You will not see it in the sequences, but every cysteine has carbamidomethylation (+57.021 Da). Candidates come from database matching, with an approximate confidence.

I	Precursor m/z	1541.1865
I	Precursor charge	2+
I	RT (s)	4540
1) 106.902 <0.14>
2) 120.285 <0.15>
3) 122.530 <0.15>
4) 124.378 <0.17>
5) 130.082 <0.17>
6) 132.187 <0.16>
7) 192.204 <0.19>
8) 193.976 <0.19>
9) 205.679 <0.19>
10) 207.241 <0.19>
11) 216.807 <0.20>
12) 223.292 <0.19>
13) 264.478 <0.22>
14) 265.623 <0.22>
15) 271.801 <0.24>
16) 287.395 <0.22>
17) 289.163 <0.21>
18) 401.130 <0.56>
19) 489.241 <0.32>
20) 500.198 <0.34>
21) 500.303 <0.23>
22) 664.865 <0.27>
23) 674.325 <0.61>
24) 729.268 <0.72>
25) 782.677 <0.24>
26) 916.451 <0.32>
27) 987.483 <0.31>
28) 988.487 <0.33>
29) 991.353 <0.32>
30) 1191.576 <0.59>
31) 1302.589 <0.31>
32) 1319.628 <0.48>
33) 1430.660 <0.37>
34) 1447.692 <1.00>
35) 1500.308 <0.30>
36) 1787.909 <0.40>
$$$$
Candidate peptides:
#1 (ac)-DNEVNDMMATMNLIQQGFAEINAAENR: 0.85
Modified residues: acetylation on the N-terminus | Formula: C126H201N37O47S3 | Theoretical neutral mass: 3080.3638 Da | Explained intensity: 61% | Bond coverage: 13 of 26 | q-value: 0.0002 | Protein's organism: Prevotella intermedia
Ions assigned:
- y2, 289.163
- b3, 401.130
- y4, 489.241
- b4, 500.198
- y6, 674.325
- b6, 729.268
- y8, 916.451
- y9, 987.483
- y9 iso1, 988.487
- b8, 991.353
- y11, 1191.576
- y12, 1319.628
- y13-NH3, 1430.660
- y13, 1447.692
- y16, 1787.909

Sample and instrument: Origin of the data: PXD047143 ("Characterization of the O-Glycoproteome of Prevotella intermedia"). The material is from Prevotella intermedia ATCC 25611 = DSM 20706. The peptides come from proteins digested with trypsin. The spectra were recorded on Orbitrap Fusion Lumos.